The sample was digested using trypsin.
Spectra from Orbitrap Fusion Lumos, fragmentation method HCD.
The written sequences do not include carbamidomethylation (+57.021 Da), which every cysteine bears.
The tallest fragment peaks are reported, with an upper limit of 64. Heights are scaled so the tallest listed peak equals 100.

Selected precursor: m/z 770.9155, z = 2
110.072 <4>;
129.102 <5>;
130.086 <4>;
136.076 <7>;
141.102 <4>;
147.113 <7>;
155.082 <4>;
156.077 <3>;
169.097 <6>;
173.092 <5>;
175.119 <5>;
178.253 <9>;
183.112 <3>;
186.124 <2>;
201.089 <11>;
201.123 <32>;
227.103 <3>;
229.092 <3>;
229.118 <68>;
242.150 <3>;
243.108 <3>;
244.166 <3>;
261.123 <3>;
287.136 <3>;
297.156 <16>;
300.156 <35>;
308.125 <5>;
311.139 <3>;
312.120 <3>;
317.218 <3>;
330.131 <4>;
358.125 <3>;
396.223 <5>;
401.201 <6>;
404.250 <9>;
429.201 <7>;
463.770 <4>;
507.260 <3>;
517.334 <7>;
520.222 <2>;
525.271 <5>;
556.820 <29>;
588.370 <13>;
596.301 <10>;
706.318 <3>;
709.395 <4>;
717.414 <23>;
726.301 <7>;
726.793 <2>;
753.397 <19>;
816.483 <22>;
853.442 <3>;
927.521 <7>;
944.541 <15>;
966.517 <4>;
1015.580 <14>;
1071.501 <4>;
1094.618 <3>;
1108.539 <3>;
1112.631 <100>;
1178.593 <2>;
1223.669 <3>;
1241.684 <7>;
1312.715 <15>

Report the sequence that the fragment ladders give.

For the precursor at m/z 770.9155 in charge state 2+, the neutral mass is 1539.816 Da.

Here is the y series, read from the C-terminus and starting from water plus a proton (19.018):
y1 147.113: +128.095 = K
y3 317.218: +170.105 = a gap that may be A + V, or G + L/I (this step gives no order)
y4 404.250: +87.032 = S
y5 517.334: +113.084 = L/I
y6 588.370: +71.036 = A
y7 717.414: +129.044 = E
y8 816.483: +99.069 = V
y9 944.541: +128.058 = Q
y10 1015.580: +71.039 = A
y11 1112.631: +97.051 = P
y12 1241.684: +129.053 = E
y13 1312.715: +71.031 = A
Remainder from the last y ion to MH+: 228.11 = a gap that may be D + L/I, or E + V, or M + P (this step gives no order)

The b-ion series, read from the N-terminus, with a start of 1.007 (one proton):
b2 229.118: +228.111 = a gap that may be D + L/I, or E + V, or M + P (this step gives no order)
b3 300.156: +71.038 = A
b4 429.201: +129.045 = E

These steps get as far as [gap 228.111]AEPAQVEALS[gap 170.105]K, leaving the gaps open. Each L may be isoleucine.

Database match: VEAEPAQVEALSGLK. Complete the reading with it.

228.111 = VE (calculated 228.111)
170.105 = GL (calculated 170.106)
Total: 1539.814 Da calculated, 1539.816 Da from the precursor.

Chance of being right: 99%
Peak assignments:
* 129.102 = y1-H2O
* 130.086 = y1-NH3
* 141.102 = internal PA-CO
* 147.113 = y1
* 169.097 = internal PA
* 173.092 = internal EA-CO
* 201.089 = internal EA
* 201.123 = a2
* 227.103 = internal EP
* 229.118 = b2
* 297.156 = internal PAQ
* 300.156 = b3
* 312.120 = internal EAE-H2O
* 317.218 = y3
* 330.131 = internal EAE
* 396.223 = internal PAQV
* 401.201 = a4
* 404.250 = y4
* 429.201 = b4
* 463.770 = y9-H2O(2+)
* 517.334 = y5
* 525.271 = internal PAQVE
* 556.820 = y11(2+)
* 588.370 = y6
* 596.301 = internal PAQVEA
* 717.414 = y7
* 816.483 = y8
* 927.521 = y9-NH3
* 944.541 = y9
* 1015.580 = y10
* 1094.618 = y11-H2O
* 1112.631 = y11
* 1223.669 = y12-H2O
* 1241.684 = y12
* 1312.715 = y13